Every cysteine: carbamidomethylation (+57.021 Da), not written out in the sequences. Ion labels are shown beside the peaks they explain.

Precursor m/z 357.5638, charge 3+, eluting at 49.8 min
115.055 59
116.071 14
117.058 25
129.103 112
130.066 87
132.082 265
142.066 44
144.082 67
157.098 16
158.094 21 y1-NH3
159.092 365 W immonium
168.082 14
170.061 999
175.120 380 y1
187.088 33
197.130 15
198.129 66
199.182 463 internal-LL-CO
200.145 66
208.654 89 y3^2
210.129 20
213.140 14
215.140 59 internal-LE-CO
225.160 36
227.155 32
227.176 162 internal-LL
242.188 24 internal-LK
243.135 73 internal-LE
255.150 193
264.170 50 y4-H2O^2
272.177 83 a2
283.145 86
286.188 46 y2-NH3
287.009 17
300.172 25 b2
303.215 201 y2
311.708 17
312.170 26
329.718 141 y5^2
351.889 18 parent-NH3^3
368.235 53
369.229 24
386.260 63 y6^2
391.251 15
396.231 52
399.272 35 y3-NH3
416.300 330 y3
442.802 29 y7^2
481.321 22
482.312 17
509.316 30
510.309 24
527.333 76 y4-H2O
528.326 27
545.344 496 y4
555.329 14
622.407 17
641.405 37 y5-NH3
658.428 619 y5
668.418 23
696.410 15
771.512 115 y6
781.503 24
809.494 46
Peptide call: WLLLELKR (confidence 99%)
Mods: none
Monoisotopic mass: 1069.6648 Da
Precursor error: +4.4 ppm
Matched intensity: 59%
Backbone bonds with an ion: 7 of 7
Source protein: TBC1 domain family member 25 (TBC1D25, Q3MII6)
Location: 409-416
Protein's organism: Homo sapiens
Precursor neutral mass: 1069.670 Da

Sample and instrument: The sample is from Homo sapiens. Cleaved with trypsin. Fragmentation: HCD.